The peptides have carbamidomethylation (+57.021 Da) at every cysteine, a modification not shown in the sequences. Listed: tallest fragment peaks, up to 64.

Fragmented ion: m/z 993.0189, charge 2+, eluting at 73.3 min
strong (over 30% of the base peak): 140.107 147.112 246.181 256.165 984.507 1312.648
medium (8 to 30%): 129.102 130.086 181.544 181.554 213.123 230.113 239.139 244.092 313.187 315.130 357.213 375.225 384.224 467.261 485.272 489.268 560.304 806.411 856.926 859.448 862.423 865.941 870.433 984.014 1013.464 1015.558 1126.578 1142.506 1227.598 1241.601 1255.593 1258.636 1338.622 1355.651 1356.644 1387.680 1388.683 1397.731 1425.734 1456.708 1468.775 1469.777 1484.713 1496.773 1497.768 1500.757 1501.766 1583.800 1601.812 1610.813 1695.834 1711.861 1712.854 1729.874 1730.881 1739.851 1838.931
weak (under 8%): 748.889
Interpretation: AK[Propionyl]QTLENERGELANEVK, probability 90%
Mods: propionylation on K2
Chemical formula: C83H141N25O31
Theoretical neutral mass: 1984.0225 Da
Intensity explained: 76%
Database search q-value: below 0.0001
Fragment ions:
y1 147.112
y2 246.181
y3 375.225
y4 489.268
y5 560.304
y8 859.448
y9 1015.558
y11 1258.636
y12 1387.680
y13 1500.757
y14 1601.812
y15 1729.874
b2 256.165
b3 384.224
b4 485.272
b9 1126.578
b11 1312.648
b12 1425.734
b13 1496.773
b13++ 748.889
b14 1610.813
b15 1739.851
b15++ 870.433
b16 1838.931
y1-H2O 129.102
y1-NH3 130.086
y3-H2O 357.213
y11-NH3 1241.601
y14-H2O 1583.800
y15-H2O 1711.861
y15-NH3 1712.854
y15-NH3++ 856.926
b2-NH3 239.139
b4-H2O 467.261
a12 1397.731
a13 1468.775
p-H2O++ 984.014
p-NH3++ 984.507
internal QT 230.113
internal EN 244.092
internal K[Propionyl]Q 313.187
internal ANE 315.130
y12 13C 1388.683
a13 13C 1469.777
b13 13C 1497.768
y13 13C 1501.766
y15 13C 1730.881

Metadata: Species in the dataset: Escherichia coli and Homo sapiens. Sample details: strain: A549; material: cells; treatment: 4% formaldehyde fixation; dose: 1 mM labeling reagent; time: 30 min labeling; medium: Ham's F-12K with 10% FBS. Proteolytic enzyme: trypsin. Acquisition details: instrument Orbitrap Eclipse, fragmentation HCD.